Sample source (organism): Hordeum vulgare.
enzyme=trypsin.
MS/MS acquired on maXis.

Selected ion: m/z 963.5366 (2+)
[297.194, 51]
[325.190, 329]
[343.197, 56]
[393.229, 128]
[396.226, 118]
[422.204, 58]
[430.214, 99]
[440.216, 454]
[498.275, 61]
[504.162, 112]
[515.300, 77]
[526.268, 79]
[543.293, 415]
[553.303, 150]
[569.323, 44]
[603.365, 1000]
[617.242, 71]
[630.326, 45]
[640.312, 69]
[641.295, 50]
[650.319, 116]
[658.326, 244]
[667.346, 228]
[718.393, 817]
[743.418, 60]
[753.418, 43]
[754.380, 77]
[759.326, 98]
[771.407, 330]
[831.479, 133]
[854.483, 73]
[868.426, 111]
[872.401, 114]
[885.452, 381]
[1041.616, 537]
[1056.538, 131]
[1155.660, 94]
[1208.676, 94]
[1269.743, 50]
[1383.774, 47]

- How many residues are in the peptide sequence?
  17 residues in total.

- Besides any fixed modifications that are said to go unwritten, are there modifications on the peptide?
  None.

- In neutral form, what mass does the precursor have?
  Evaluating 2 × (m/z − 1.00728) gives 1925.059 Da.

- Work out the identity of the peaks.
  {"393.229": "y3 +FAR", "603.365": "y5 +PL", "718.393": "y6 +D", "831.479": "y7 +I", "1041.616": "y9 +PL", "1155.660": "y10 +N", "1383.774": "y12 +DL", "854.483": "y15(2+) +PNI", "430.214": "b4", "543.293": "b5 +I", "658.326": "b6 +D", "771.407": "b7 +L", "885.452": "b8 +N", "1208.676": "b11 +PLI", "569.323": "y10-H2O(2+)", "526.268": "b5-NH3", "640.312": "b6-H2O", "641.295": "b6-NH3", "754.380": "b7-NH3", "868.426": "b8-NH3", "515.300": "a5", "630.326": "a6", "743.418": "a7", "325.190": "int PNI", "396.226": "int APNI", "440.216": "int PNID", "553.303": "int PNIDL", "667.346": "int PNIDLN"}

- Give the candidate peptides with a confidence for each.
  FAPNIDLNPLIDPLFAR
How sure: 99%

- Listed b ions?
  b4, b5, b6, b7, b8 and b11.

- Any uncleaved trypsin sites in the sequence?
  Zero.

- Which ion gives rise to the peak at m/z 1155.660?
  Identity of m/z 1155.660: y10 - the last 10 residues (NPLIDPLFAR), charge 1+.

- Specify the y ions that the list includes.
  y3, y5, y6, y7, y9, y10, y12 and y15.